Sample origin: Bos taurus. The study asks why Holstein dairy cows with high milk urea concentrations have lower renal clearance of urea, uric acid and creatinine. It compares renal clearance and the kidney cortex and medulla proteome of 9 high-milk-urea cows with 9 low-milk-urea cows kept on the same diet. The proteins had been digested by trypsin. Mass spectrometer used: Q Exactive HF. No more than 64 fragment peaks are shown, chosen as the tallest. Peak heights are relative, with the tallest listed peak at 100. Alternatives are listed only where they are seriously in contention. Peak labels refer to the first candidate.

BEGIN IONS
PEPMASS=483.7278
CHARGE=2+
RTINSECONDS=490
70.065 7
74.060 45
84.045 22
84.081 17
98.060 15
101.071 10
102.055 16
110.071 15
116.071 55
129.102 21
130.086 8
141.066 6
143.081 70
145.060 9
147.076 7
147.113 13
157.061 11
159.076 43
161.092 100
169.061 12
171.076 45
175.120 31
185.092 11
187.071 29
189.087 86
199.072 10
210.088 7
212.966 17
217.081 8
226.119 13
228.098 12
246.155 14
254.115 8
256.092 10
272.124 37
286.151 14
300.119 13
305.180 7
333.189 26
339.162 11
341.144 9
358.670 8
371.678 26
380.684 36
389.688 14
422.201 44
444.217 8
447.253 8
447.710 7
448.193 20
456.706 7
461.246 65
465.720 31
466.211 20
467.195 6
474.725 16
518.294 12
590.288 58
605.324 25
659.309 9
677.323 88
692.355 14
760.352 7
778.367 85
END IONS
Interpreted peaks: [(175.120, "y1"), (246.155, "y2"), (333.189, "y3"), (461.246, "y4"), (590.288, "y5"), (677.323, "y6"), (339.162, "y6++"), (778.367, "y7"), (389.688, "y7++"), (189.087, "b2"), (444.217, "y4-NH3"), (659.309, "y6-H2O"), (760.352, "y7-H2O"), (380.684, "y7-H2O++"), (171.076, "b2-H2O"), (272.124, "b3-H2O"), (161.092, "a2"), (474.725, "p-H2O++"), (141.066, "int. SA-H2O"), (159.076, "int. SA"), (199.072, "int. SE-H2O"), (217.081, "int. SE"), (74.060, "imm. T"), (84.045, "imm. E-H2O"), (101.071, "imm. Q"), (102.055, "imm. E")]
Call: STTSEQSAR - 99%
PTMs: none | Monoisotopic mass: 965.4414 Da | Precursor mass error: -0.4 ppm | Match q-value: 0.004 | Protein: ATP synthase F(1) complex subunit gamma, mitochondrial (ATP5F1C, P05631) | Residues: 245-253 | Taxon: Bos taurus | Neutral mass: 965.441 Da | Termini: one end was not made by the enzyme